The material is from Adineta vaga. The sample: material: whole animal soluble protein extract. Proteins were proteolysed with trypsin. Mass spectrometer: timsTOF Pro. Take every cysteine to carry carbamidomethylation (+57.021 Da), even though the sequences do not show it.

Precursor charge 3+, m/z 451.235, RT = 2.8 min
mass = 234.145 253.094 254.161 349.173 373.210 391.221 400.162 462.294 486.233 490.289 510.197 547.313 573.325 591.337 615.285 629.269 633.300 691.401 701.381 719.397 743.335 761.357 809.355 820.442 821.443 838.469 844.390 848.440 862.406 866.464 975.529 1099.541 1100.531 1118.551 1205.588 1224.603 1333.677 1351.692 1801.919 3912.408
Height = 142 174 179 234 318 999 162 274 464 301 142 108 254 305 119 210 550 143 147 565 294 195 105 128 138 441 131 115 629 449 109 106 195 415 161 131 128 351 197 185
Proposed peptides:
1. RPHVTQFHDSK: very high
Modifications: none; Elemental formula: C59H90N20O17; Theoretical neutral mass: 1350.6793 Da; Precursor neutral mass: 1350.683 Da
Matched peaks: 391.221 [b3]; 862.406 [y7]; 719.397 [b6]; 633.300 [y5]; 486.233 [y4]; 866.464 [b7]; 838.469 [a7]; 1118.551 [b9]; 1351.692 [precursor]; 373.210 [b3-H2O]; 591.337 [b5]; 490.289 [b4]; 462.294 [a4]; 573.325 [b5-H2O]; 349.173 [y3]; 1100.531 [b9-H2O]; 761.357 [y6]; 254.161 [b2]; 253.094 [int HD]; 400.162 [int FHD]; 1205.588 [b10]; 701.381 [b6-H2O]; 691.401 [a6]; 234.145 [y2]; 844.390 [y7-H2O]; 615.285 [y5-H2O]